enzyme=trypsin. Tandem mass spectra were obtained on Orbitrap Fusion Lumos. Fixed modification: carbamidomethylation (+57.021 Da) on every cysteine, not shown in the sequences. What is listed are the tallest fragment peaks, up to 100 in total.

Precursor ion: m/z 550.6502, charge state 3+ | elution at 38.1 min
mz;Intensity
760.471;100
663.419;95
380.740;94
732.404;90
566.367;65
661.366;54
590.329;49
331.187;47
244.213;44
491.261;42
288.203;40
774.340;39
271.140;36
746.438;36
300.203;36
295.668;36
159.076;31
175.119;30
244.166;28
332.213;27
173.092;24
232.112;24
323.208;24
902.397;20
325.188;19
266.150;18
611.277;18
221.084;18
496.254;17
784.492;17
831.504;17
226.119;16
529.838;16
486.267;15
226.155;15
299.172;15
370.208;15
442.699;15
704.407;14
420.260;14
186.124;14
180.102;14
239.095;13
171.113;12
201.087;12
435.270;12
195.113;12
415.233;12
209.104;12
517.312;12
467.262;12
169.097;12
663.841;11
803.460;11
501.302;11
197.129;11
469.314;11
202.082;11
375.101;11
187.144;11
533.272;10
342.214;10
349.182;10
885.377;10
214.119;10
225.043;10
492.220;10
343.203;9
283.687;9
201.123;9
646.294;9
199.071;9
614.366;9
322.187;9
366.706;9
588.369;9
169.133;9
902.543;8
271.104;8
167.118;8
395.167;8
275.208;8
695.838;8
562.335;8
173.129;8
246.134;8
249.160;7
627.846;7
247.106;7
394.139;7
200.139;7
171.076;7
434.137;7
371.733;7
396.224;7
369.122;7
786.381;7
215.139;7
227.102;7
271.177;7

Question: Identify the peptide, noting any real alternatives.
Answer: SAPPAPQVAAPPPPKPK
Est. probability: 99%

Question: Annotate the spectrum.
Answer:
m/z 244.166: y2
m/z 469.314: y4
m/z 566.367: y5
m/z 283.687: y5²⁺
m/z 663.419: y6
m/z 332.213: y6²⁺
m/z 760.471: y7
m/z 380.740: y7²⁺
m/z 831.504: y8
m/z 902.543: y9
m/z 746.438: y15²⁺
m/z 159.076: b2
m/z 226.155: y2-H2O
m/z 266.150: int APP
m/z 299.172: int QVA
m/z 323.208: int PPK
m/z 325.188: int PQV
m/z 370.208: int QVAA
m/z 396.224: int APQV
m/z 420.260: int PPPK
m/z 467.262: int PQVAA
m/z 491.261: int PPAPQ
m/z 517.312: int PPPPK
m/z 590.329: int PPAPQV
m/z 614.366: int PPPPKP

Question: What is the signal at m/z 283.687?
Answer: The ion at m/z 283.687 is y5²⁺, corresponding to the last 5 residues (PPKPK), charge 2+.

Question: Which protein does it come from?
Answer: Unconventional myosin IB (EHI_110810, C4LUC7), residues 978 to 994.

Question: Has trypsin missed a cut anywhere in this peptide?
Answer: Zero.